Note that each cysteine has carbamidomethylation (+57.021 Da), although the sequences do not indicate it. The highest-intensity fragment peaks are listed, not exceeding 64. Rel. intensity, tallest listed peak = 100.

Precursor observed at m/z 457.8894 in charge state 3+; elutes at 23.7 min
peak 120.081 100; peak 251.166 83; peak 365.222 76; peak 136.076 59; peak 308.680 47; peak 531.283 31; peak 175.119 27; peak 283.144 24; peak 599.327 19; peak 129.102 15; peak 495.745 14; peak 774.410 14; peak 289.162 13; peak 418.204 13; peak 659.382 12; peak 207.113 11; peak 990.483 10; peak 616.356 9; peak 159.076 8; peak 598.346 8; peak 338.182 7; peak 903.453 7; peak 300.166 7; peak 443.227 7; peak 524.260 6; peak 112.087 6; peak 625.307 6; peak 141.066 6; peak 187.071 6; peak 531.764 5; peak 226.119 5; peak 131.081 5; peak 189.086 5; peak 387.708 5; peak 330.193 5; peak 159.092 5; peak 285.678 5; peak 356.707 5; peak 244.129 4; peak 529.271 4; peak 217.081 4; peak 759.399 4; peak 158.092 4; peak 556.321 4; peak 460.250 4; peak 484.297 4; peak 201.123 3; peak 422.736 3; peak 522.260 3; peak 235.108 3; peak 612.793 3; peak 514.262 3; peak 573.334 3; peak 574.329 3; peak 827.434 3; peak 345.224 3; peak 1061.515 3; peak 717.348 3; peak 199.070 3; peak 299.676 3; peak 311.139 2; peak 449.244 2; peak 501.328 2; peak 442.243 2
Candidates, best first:
#1 FYASEDKLENR [confident, 99%]
Intensity explained: 53% | Cleavages seen: 10 of 10 | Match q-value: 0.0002 | Protein match: Betaine--homocysteine S-methyltransferase 1 (BHMT, Q93088) | Protein's organism: Homo sapiens | Peptide ends: one end was not made by the enzyme | Order not fixed by the main ion series: none
Explained peaks: 120.081 imm(F), 136.076 imm(Y), 531.283 y4, 175.119 y1, 283.144 a2, 495.745 y8++, 774.410 y6, 289.162 y2, 418.204 y3, 659.382 y5, 207.113 internal YA-CO, 990.483 y8, 159.076 internal AS, 903.453 y7, 443.227 y7-H2O++, 112.087 imm(R-NH3), 141.066 internal AS-H2O, 131.081 internal AS-CO, 189.086 internal SE-CO, 387.708 y6++, 330.193 y5++, 244.129 internal DK, 217.081 internal SE, 158.092 y1-NH3, 522.260 y9-H2O++, 235.108 internal YA, 612.793 y10++, 514.262 y4-NH3, 1061.515 y9, 199.070 internal SE-H2O, 311.139 b2

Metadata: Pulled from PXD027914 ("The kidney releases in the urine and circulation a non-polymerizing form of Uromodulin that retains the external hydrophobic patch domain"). Derived from Homo sapiens. Sample conditions: material: urine; method: Orbitrap Exploris 480, FAIMS 3 compensation voltages, 180 min gradient. enzyme=trypsin. The fragments were produced by HCD.